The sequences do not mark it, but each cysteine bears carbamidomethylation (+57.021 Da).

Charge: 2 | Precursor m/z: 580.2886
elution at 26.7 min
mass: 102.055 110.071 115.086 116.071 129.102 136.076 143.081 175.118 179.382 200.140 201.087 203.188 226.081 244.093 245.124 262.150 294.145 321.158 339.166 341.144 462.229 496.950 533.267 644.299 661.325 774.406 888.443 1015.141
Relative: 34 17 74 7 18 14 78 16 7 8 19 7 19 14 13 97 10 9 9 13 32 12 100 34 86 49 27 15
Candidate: AAENLQAAESR
Conf.: high, 99%
Competing matches: n/a
Mass error: -0.2 ppm | Backbone bonds with an ion: 8 of 10 | Cleavage: one end was not made by the enzyme
Peak assignments:
175.118 y1
262.150 y2
462.229 y4
533.267 y5
661.325 y6
774.406 y7
888.443 y8
143.081 b2
245.124 y2-NH3
644.299 y6-NH3
115.086 a2
201.087 internal AE
226.081 internal EN-H2O
244.093 internal EN
102.055 E immonium

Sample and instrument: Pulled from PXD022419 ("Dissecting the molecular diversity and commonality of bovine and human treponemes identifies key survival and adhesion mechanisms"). Experimental condition: material: cell pellet. The peptides result from digestion with trypsin. Acquisition was done on Q Exactive.